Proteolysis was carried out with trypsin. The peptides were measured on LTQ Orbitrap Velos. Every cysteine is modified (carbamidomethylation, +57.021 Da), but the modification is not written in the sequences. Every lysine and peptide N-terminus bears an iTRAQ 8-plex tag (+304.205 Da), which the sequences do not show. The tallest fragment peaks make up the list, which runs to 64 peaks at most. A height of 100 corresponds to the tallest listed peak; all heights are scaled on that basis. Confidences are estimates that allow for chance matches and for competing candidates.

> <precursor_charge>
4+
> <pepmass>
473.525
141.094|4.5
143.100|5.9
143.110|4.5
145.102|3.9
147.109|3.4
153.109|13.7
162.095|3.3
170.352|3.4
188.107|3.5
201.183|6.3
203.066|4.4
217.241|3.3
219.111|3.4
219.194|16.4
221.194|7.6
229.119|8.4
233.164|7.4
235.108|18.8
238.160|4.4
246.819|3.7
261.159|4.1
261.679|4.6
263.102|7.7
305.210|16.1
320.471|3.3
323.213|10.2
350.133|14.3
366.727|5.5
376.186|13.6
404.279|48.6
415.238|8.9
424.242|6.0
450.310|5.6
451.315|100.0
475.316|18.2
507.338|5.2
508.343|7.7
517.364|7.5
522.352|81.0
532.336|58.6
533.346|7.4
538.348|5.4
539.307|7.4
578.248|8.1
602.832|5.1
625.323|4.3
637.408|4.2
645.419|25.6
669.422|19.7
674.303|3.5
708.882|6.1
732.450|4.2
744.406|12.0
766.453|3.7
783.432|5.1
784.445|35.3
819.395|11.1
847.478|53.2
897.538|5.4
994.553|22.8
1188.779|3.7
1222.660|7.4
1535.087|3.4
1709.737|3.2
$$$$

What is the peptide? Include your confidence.
VAGLSDFIDFAK
Certainty: 0.99
Next best: none

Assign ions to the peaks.
451.315 y1 +K, 522.352 y2 +A, 261.679 y2²⁺, 669.422 y3 +F, 784.445 y4 +D, 897.538 y5 +I, 708.882 y10²⁺, 744.406 y11²⁺ +A, 404.279 b1 +V, 475.316 b2 +A, 532.336 b3 +G, 645.419 b4 +L, 732.450 b5 +S, 847.478 b6 +D, 994.553 b7 +F, 1222.660 b9 +ID, 203.066 int SD, 219.111 int FA, 229.119 int ID, 233.164 int FI-CO, 235.108 int DF-CO, 261.159 int FI, 263.102 int DF, 350.133 int SDF, 376.186 int DFI, 305.210 cleaved tag

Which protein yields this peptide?
NodB homology domain-containing protein (PHATRDRAFT_40052, B7GAC5), residues 308 to 319.

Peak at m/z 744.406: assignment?
m/z 744.406 is identified as y11²⁺, representing the last 11 residues (AGLSDFIDFAK), charge 2+.

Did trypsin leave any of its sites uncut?
None present.

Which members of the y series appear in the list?
y1, y2, y3, y4, y5, y10 and y11.